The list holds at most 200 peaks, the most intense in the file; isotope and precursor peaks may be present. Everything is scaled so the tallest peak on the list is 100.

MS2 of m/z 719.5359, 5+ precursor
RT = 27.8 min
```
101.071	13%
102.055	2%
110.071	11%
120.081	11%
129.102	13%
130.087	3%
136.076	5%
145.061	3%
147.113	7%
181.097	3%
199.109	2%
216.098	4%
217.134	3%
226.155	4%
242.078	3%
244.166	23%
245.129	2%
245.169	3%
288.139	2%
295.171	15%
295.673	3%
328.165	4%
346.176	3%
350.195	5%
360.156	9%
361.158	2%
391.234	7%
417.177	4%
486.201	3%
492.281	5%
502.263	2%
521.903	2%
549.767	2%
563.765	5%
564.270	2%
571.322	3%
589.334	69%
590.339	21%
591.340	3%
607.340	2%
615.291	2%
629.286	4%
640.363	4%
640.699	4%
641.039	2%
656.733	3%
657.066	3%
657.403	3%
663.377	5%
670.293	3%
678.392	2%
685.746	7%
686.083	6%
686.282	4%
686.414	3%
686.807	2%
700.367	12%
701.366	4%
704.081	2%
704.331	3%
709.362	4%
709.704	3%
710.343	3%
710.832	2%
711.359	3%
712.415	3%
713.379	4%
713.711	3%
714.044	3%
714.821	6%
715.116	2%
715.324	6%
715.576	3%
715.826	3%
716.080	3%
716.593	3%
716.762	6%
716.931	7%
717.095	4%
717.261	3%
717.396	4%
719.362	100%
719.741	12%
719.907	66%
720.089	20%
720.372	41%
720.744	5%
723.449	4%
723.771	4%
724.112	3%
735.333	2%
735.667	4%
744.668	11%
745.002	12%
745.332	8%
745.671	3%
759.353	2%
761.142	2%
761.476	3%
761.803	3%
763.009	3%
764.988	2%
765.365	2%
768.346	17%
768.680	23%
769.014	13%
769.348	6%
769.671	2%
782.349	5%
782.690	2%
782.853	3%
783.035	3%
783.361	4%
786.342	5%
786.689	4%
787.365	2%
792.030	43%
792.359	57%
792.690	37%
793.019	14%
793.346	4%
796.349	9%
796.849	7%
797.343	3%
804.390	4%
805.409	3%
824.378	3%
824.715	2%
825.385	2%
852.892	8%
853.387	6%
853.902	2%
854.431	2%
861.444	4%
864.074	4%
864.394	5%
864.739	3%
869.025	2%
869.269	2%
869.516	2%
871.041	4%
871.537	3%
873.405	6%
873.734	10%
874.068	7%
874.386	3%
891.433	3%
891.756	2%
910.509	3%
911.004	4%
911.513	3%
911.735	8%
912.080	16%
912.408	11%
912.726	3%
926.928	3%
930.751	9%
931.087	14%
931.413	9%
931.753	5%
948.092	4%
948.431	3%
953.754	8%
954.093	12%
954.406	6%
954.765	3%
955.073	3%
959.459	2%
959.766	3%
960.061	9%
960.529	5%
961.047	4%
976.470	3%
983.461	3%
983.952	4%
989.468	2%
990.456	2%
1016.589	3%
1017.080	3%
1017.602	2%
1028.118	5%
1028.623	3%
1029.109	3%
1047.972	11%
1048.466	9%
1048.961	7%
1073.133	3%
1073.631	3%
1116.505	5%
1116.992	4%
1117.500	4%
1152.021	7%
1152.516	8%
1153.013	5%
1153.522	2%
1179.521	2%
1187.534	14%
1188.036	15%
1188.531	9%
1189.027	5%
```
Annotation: y(1) 147.113, y(2) 244.166, y(3) 391.234, y(4) 492.281, y(5) 589.334, y(5)²⁺ 295.171, y(6) 717.396, y(8) 861.444, y(9) 976.470, b(3) 288.139, b(7) 765.365, b(9) 989.468, b(10)²⁺ 563.765, b(11)²⁺ 629.286, b(13)²⁺ 714.821, b(14)²⁺ 796.349, b(15)²⁺ 852.892, b(18)²⁺ 1047.972, b(19)²⁺ 1116.505, b(19)³⁺ 744.668, b(20)²⁺ 1152.021, b(20)³⁺ 768.346, b(21)²⁺ 1187.534, b(21)³⁺ 792.030, b(22)³⁺ 824.378, b(23)³⁺ 873.405, b(24)³⁺ 911.735, b(25)³⁺ 930.751, b(26)³⁺ 959.766, y(1)-H2O 129.102, y(1)-NH3 130.087, y(2)-H2O 226.155, y(5)-H2O 571.322, y(6)-NH3 700.367, y(6)-H2O²⁺ 350.195, y(9)-NH3 959.459, int. GS 145.061, int. PT-H2O 181.097, int. PT 199.109, int. SQ 216.098, int. PF-CO 217.134, int. PF 245.129, int. PTF-H2O 328.165, int. PTF 346.176, int. PFD 360.156, int. PFDG 417.177, imm. Q 101.071, imm. E 102.055, imm. H 110.071, imm. F 120.081, imm. Y 136.076, y(2) isotope 245.169, y(5)²⁺ isotope 295.673, int. PFD isotope 361.158, b(10)²⁺ isotope 564.270, y(5) isotope 590.339, y(5) 2nd isotope 591.340, y(6)-NH3 isotope 701.366, b(13)²⁺ isotope 715.324, b(13)²⁺ 2nd isotope 715.826, b(19)³⁺ isotope 745.002, b(19)³⁺ 2nd isotope 745.332, b(19)³⁺ 3rd isotope 745.671, b(20)³⁺ isotope 768.680, b(20)³⁺ 2nd isotope 769.014, b(20)³⁺ 3rd isotope 769.348, b(21)³⁺ isotope 792.359, b(21)³⁺ 2nd isotope 792.690, b(21)³⁺ 3rd isotope 793.019, b(14)²⁺ isotope 796.849, b(22)³⁺ isotope 824.715, b(15)²⁺ isotope 853.387, b(23)³⁺ isotope 873.734, b(23)³⁺ 2nd isotope 874.068, b(25)³⁺ isotope 931.087, b(25)³⁺ 2nd isotope 931.413, b(25)³⁺ 3rd isotope 931.753, b(18)²⁺ isotope 1048.466, b(18)²⁺ 2nd isotope 1048.961, b(20)²⁺ isotope 1152.516, b(20)²⁺ 2nd isotope 1153.013, b(20)²⁺ 3rd isotope 1153.522, b(21)²⁺ isotope 1188.036, b(21)²⁺ 2nd isotope 1188.531, b(21)²⁺ 3rd isotope 1189.027
Assignment: ACIYTGRHSHMNGYLFNEHAAPFDGSQPTFPK [99%]
PTMs: none | Formula: C161H229N45O46S2 | Theoretical neutral mass: 3592.6405 Da | Error: +0.7 ppm | Backbone bonds with an ion: 22 of 31 | Taxon: Akkermansia muciniphila

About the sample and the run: The sample originates from Akkermansia muciniphila ATCC BAA-835. Conditions of this sample: strain: MucT (ATCC BAA-835); material: cells; medium: basal medium; treatment: vehicle control; time: 21 h. The protease here was trypsin. MS2 spectra: HCD, acquired on Orbitrap Exploris 480.